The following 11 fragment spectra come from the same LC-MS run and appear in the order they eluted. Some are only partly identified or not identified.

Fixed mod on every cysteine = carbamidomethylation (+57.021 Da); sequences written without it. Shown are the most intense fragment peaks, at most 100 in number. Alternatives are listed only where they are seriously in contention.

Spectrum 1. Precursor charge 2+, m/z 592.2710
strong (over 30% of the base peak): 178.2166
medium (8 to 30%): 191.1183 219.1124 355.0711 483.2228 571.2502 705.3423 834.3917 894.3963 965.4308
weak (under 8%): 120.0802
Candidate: AFMECQK[+114.0429]R
Estimated confidence: probable, 90%
Identified fragments:
ion	m/z
y4	705.3423
y5	834.3917
y6	965.4308
y6++	483.2228
b2	219.1124
a2	191.1183
imm F	120.0802

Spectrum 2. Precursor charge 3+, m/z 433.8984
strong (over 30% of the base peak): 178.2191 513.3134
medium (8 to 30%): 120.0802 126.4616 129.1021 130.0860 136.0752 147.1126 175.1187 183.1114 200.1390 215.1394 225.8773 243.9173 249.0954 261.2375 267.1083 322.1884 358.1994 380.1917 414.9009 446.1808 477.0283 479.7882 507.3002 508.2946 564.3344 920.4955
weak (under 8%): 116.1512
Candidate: LEHPSATK[+114.0429]FR
Estimated confidence: probable, 90%
Identified fragments:
ion	m/z
y1	175.1187
y2	322.1884
y3	564.3344
y7	920.4955
b3	380.1917
a2	215.1394
imm F	120.0802

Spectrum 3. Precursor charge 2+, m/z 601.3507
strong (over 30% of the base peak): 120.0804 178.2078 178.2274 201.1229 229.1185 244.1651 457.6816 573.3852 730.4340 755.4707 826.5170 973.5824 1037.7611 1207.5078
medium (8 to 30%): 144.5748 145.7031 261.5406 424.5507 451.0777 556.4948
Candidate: EVFAGK[+114.0429]IVPK
Estimated confidence: probable, 90%
Identified fragments:
ion	m/z
y2	244.1651
y6	755.4707
y7	826.5170
y8	973.5824
b2	229.1185
a2	201.1229
imm F	120.0804

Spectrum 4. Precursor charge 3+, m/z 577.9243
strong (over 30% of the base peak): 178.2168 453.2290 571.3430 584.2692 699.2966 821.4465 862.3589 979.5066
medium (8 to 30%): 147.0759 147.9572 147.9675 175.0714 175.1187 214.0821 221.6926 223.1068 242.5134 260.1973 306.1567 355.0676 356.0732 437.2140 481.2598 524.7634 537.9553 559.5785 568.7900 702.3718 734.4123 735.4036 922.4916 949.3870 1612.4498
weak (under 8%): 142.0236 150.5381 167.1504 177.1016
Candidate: NPK[+114.0429]QSNSYDMFMR
Estimated confidence: confident, 99%
Identified fragments:
ion	m/z
y1	175.1187
y2	306.1567
y3	453.2290
y4	584.2692
y5	699.2966
y6	862.3589
y7	949.3870
b3-NH3	437.2140
Apparently also in the isolation window: SSGTSYPDVLK/2 at m/z 577.29, with b2 175.0714, y2 260.1973, y5 571.3430, y6 734.4123, y7 821.4465, y8 922.4916, y9 979.5066

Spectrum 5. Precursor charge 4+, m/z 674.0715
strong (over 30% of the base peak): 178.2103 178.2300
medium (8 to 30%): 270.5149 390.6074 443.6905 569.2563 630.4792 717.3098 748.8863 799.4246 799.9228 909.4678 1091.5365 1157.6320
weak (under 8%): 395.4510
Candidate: NPEVEFCGYTTTHPSESK[+114.0429]INLR
Estimated confidence: possible, 60%
Identified fragments:
ion	m/z
y9	1157.6320
y12++	748.8863
y13++	799.4246
y15++	909.4678
b5	569.2563
y13++ iso1	799.9228

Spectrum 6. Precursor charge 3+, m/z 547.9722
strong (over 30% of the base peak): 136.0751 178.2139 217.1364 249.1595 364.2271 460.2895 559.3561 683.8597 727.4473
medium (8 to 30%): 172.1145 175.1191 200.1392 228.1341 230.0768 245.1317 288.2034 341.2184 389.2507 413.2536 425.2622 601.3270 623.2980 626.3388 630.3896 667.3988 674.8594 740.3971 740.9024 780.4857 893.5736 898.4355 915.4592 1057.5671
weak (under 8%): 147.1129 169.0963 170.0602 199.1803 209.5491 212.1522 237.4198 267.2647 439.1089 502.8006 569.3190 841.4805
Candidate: MLLNLSENPAVAK[+114.0429]K
Estimated confidence: probable, 90%
Other contenders: MLLNLSENPAVAKK[+114.0429] [unlikely, 10%]
Identified fragments (top candidate):
ion	m/z
y1	147.1129
y2	389.2507
y3	460.2895
y4	559.3561
y5	630.3896
y6	727.4473
y6++	364.2271
y9	1057.5671
b2	245.1317
b8	915.4592
b8-NH3	898.4355
a2	217.1364
int(LLN)	341.2184
int(VAK[+114.0429])	413.2536

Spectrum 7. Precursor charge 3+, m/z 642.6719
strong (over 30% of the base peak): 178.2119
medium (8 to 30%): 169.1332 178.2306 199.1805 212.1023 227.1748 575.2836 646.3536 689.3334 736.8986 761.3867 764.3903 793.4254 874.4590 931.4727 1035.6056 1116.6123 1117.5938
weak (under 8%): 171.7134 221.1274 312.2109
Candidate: SGPVILADEIK[+114.0429]NPAMEK
Estimated confidence: probable, 90%
Identified fragments:
ion	m/z
y5	575.2836
y6	689.3334
y7	931.4727
y13++	793.4254

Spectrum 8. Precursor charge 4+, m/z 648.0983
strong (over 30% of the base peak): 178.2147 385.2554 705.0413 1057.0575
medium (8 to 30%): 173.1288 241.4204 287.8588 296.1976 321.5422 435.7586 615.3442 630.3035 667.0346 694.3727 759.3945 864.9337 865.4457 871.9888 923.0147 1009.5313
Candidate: LSLYPGDTIK[+114.0429]ASMLDITRDPLR
Estimated confidence: probable, 90%
Identified fragments:
ion	m/z
y3	385.2554
y7++	435.7586
y10++	615.3442
y12++	694.3727
y14++	871.9888
y18++	1057.0575
y18+++	705.0413
y19+++	759.3945
b3-H2O	296.1976
a2	173.1288

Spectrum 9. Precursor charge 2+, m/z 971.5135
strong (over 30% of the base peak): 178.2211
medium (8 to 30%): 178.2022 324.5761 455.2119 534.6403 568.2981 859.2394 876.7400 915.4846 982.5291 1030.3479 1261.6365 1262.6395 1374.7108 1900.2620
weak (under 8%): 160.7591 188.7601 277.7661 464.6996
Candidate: IPDEIIDMVK[+114.0429]EEVVAK
Estimated confidence: possible, 55%
Identified fragments:
ion	m/z
y10	1261.6365
y11	1374.7108
b4	455.2119
b5	568.2981
y10 iso1	1262.6395

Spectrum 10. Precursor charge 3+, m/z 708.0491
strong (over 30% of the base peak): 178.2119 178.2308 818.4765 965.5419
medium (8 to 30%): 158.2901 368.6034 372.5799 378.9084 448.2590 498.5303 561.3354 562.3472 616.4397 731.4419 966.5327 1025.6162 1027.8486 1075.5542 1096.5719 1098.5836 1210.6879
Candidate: TGAAEGLAK[+114.0429]LMFSGLLVSSR
Estimated confidence: probable, 90%
Identified fragments:
ion	m/z
y4	448.2590
y5	561.3354
y7	731.4419
y8	818.4765
y9	965.5419
y10	1096.5719

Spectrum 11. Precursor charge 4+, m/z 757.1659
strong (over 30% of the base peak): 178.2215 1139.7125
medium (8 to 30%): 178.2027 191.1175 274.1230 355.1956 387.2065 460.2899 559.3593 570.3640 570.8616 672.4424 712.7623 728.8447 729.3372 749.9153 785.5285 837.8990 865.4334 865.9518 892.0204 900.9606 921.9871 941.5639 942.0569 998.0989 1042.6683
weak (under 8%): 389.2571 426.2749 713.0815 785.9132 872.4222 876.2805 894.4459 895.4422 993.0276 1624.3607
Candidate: AFSEADMERPLQELGLVPSAVLIVAK[+114.0429]K
Estimated confidence: probable, 85%
Identified fragments:
ion	m/z
y2	389.2571
y3	460.2899
y4	559.3593
y5	672.4424
y6	785.5285
y9	1042.6683
y10	1139.7125
y10++	570.3640
b15++	837.8990
b16++	894.4459
a2	191.1175
y10++ iso1	570.8616

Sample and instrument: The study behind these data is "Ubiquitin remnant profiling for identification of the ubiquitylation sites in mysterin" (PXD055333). Biological source: Homo sapiens. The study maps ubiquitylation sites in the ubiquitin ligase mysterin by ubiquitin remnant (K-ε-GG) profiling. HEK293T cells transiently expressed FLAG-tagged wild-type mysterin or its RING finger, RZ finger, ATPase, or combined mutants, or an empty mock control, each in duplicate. The proteins were cleaved with trypsin. MS2 spectra: HCD, acquired on Orbitrap Fusion Lumos.